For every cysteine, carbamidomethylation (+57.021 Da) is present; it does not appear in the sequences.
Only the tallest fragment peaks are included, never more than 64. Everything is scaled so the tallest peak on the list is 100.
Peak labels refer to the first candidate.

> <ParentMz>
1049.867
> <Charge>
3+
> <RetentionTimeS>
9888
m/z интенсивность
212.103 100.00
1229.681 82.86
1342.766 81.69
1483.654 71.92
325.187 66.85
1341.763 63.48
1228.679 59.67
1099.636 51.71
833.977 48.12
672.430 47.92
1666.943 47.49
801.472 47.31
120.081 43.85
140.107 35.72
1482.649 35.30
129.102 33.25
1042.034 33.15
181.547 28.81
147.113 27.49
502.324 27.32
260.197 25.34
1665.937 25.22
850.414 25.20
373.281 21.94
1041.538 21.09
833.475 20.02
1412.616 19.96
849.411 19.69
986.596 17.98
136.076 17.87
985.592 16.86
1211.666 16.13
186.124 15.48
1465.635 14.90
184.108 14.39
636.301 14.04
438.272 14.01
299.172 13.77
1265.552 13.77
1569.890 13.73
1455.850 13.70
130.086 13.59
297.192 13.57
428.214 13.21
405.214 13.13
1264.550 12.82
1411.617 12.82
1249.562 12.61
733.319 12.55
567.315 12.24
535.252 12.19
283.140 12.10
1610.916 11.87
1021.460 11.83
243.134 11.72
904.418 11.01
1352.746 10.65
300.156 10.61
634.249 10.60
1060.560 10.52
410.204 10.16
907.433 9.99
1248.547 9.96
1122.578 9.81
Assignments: 212.10 is PN internal | 1229.68 is y10 isotope | 1342.77 is y11 isotope | 325.19 is PNI internal | 1341.76 is y11 | 1228.68 is y10 | 1099.64 is y9 | 672.43 is y6 | 1666.94 is y14 isotope | 801.47 is y7 | 120.08 is imm(F) | 1482.65 is b15 | 129.10 is y1-H2O | 147.11 is y1 | 502.32 is y4 | 260.20 is y2 | 1665.94 is y14 | 373.28 is y3 | 833.48 is y14^2 | 1412.62 is b14 isotope | 849.41 is b8 | 986.60 is y8 isotope | 136.08 is imm(Y) | 985.59 is y8 | 186.12 is GK internal | 1465.64 is b15-NH3 | 184.11 is PN-CO internal | 636.30 is b6 | 438.27 is PNIL internal | 299.17 is NK(prop) internal | 1265.55 is b13 isotope | 130.09 is y1-NH3 | 428.21 is ENK(prop) internal | 1264.55 is b13 | 1411.62 is b14 | 733.32 is b7-NH3 | 567.32 is PNILE internal | 535.25 is b5 | 283.14 is APN internal | 1021.46 is b10 | 243.13 is LE internal | 300.16 is EGL internal | 410.20 is ENK(prop)-H2O internal
Suggested sequence: YGKDATNVGDEGGFAPNILENK(prop)EGLELLK 90%
Molecular formula: C139H219N35O48
Species: Homo sapiens

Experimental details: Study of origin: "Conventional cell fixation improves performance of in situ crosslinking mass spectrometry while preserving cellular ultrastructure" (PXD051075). The study covers Escherichia coli and Homo sapiens. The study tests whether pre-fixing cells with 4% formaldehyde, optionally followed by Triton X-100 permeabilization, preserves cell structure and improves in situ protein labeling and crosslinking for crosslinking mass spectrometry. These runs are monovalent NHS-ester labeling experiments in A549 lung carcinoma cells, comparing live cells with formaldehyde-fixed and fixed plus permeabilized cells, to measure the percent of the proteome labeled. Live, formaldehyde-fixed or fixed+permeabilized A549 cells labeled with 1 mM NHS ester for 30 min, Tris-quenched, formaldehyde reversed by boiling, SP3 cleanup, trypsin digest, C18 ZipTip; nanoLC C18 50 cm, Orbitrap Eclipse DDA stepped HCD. Sample conditions: strain: A549; material: cells; treatment: no fixation; dose: 1 mM labeling reagent; time: 30 min labeling; medium: Ham's F-12K with 10% FBS. The proteins had been digested by trypsin. For these measurements the instrument was Orbitrap Eclipse and fragmentation was done by HCD.